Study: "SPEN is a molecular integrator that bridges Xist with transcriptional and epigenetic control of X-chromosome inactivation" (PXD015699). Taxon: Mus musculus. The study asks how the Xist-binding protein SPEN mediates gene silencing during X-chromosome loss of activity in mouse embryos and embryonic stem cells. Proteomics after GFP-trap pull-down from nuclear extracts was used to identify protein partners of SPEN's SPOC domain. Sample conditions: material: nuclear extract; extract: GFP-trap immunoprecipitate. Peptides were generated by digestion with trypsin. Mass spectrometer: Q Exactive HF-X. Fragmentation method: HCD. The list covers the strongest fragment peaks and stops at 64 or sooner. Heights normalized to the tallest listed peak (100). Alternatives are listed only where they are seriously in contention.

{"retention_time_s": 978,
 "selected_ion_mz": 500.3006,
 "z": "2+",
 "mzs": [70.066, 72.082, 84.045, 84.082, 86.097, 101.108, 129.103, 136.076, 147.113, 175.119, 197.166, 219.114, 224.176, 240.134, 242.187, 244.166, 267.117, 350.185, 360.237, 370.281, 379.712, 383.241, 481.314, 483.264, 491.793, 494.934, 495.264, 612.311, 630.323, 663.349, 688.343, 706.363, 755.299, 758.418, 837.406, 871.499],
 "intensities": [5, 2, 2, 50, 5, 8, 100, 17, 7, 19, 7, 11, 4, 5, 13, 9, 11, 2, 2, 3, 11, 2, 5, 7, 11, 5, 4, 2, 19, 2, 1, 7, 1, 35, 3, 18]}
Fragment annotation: {"70.066": "immonium P", "84.045": "immonium E-H2O", "84.082": "immonium K-NH3", "86.097": "immonium L/I", "101.108": "a1", "175.119": "y1", "224.176": "b2-H2O", "242.187": "b2", "370.281": "b3", "379.712": "y6^2+", "481.314": "b4-H2O", "483.264": "y4-H2O", "491.793": "prec-NH3^2+", "612.311": "y5-H2O", "630.323": "y5", "758.418": "y6", "871.499": "y7"}
Match: KLKEPTQR
Estimated confidence: highly likely, 95%
Modified residues: none; Elemental formula: C43H78N14O13; Theoretical neutral mass: 998.5873 Da; Cleavages seen: 4 of 7; Taxon: Mus musculus; Residues the ladder does not order: E4-Q7